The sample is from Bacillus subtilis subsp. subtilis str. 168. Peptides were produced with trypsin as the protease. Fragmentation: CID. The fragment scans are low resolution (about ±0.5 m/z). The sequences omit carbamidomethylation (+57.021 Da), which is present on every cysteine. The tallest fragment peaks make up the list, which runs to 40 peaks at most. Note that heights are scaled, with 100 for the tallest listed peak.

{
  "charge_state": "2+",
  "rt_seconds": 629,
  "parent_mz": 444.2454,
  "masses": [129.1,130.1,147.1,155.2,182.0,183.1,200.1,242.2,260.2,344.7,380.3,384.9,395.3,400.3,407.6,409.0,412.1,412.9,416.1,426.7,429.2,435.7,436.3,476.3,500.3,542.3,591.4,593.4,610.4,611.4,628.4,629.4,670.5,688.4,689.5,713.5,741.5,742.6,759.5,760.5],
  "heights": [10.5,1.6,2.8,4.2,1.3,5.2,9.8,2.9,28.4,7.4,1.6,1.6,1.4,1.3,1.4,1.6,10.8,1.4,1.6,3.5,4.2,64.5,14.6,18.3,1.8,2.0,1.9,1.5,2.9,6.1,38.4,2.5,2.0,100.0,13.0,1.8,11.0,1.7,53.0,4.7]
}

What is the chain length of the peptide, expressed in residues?
It has 8 residues.

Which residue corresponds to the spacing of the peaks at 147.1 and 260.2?
For a gap of 113.1, the match is leucine or isoleucine (L/I), with residue mass 113.1.

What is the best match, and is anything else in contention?
  KAPDSEIK [firm, 99%]

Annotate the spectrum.
* 688.4 = y(6)
* 435.7 = parent-H2O(2+)
* 759.5 = y(7)
* 628.4 = b(6)
* 260.2 = y(2)
* 476.3 = y(4)
* 689.5 = y(6) 13C
* 741.5 = b(7)
* 412.1 = b(4)
* 129.1 = y(1)-H2O
* 200.1 = b(2)
* 344.7 = y(6)(2+)
* 611.4 = b(6)-NH3
* 183.1 = b(2)-NH3
* 760.5 = y(7) 13C
* 610.4 = b(6)-H2O
* 242.2 = y(2)-H2O
* 147.1 = y(1)
* 629.4 = b(6) 13C
* 670.5 = y(6)-H2O
* 742.6 = b(7) 13C

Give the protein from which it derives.
Phosphate acetyltransferase (pta, P39646), residues 251 to 258.

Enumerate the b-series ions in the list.
b2, b4, b6 and b7.